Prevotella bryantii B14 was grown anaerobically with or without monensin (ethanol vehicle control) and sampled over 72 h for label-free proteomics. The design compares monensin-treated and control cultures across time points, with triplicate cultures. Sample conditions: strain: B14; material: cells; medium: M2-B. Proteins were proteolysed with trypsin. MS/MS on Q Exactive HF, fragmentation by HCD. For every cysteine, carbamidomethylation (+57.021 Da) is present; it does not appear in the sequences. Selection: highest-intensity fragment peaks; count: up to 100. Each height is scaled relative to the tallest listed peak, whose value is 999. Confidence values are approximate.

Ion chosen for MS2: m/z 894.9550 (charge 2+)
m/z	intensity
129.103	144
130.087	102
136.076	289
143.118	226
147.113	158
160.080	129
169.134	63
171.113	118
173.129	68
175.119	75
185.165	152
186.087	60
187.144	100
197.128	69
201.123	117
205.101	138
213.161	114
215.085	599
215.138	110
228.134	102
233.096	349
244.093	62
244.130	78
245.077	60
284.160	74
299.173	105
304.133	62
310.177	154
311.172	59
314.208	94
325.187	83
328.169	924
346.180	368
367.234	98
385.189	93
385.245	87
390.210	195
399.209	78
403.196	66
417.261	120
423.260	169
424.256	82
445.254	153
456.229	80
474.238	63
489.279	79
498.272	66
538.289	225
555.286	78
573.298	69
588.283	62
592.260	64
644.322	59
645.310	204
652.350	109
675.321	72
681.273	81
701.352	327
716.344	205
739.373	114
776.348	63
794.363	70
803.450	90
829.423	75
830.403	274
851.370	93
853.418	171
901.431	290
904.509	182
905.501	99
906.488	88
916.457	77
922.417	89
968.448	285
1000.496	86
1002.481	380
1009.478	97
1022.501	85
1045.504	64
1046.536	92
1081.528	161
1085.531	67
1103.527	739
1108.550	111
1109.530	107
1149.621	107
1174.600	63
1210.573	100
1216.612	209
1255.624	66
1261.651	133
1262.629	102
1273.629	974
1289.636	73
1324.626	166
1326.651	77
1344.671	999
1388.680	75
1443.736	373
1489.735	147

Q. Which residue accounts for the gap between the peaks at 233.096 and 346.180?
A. Measured gap 113.084 versus residue mass 113.084: a match to leucine or isoleucine (L/I).

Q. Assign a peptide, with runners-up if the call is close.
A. MTIVAGLTTAEYDLYK
Confidence: secure, 99%
Other candidates: -

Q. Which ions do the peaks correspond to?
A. y1-18 129.103 | y1-17 130.087 | imm. Y 136.076 | VA-28 internal 143.118 | y1 147.113 | VA internal 171.113 | IV-28 internal 185.165 | TI-28 internal 187.144 | TI-18 internal 197.128 | a2 205.101 | IV internal 213.161 | b2-18 215.085 | TI internal 215.138 | VAG internal 228.134 | b2 233.096 | y2 310.177 | TIV internal 314.208 | b3-18 328.169 | b3 346.180 | TIVA internal 385.245 | y3 423.260 | b5-18 498.272 | y4 538.289 | y5 701.352 | y7 901.431 | y8 1002.481 | y9 1103.527 | y10 1216.612 | y11-18 1255.624 | y11 1273.629 | y12-18 1326.651 | y12 1344.671 | y13 1443.736
Apparently also in the isolation window: NSVGSGAYDYSFLNELDNSYVSQR (3+), giving y1 175.119 | y3 390.210 | y4 489.279 | y6 739.373 | y7 853.418 | y8 968.448 | y9 1081.528 | y10 1210.573